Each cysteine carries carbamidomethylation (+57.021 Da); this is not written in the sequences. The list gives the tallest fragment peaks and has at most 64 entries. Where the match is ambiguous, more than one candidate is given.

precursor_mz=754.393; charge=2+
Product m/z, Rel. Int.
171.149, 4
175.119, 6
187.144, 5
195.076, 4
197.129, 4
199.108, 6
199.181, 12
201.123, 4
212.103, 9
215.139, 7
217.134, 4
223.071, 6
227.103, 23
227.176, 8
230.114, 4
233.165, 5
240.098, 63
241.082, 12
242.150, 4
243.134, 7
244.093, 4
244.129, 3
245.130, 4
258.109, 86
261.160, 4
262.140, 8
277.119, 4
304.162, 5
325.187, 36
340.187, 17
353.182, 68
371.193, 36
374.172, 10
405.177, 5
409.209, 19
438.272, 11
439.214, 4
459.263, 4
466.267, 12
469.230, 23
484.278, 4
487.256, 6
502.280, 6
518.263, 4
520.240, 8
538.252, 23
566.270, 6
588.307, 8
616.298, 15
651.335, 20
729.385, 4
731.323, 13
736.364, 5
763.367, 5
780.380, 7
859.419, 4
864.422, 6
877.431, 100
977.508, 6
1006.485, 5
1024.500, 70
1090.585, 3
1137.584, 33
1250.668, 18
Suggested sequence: EQIIFPEIEFDK (confident)
Mods: none
Cleavages seen: 9 of 11
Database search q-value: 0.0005
Neutral mass: 1506.771 Da
Ions assigned:
  877.431 y7
  258.109 b2
  1024.500 y8
  353.182 b3-18
  240.098 b2-18
  371.193 b3
  1137.584 y9
  227.103 internal PE
  538.252 y4
  469.230 internal PEIE
  651.335 y5
  409.209 y3
  1250.668 y10
  340.187 internal PEI
  616.298 internal PEIEF
  731.323 internal PEIEFD
  199.181 internal II-28
  241.082 b2-17
  466.267 b4-18
  374.172 internal FPE
  520.240 y4-18
  262.140 y2
  227.176 internal II
  243.134 internal EI
  215.139 internal EI-28
  780.380 y6
  199.108 internal PE-28
  487.256 internal IFPE
  233.165 internal IF-28
  1006.485 y8-18
  230.114 a2
  261.160 internal IF
  859.419 y7-18
  245.130 internal FP
  484.278 b4
  277.119 internal EF
  439.214 y7^2
  217.134 internal FP-28
  242.150 internal QI
  244.129 y2-18

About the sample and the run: Peptides were produced with trypsin as the protease. Source instrument: Q Exactive.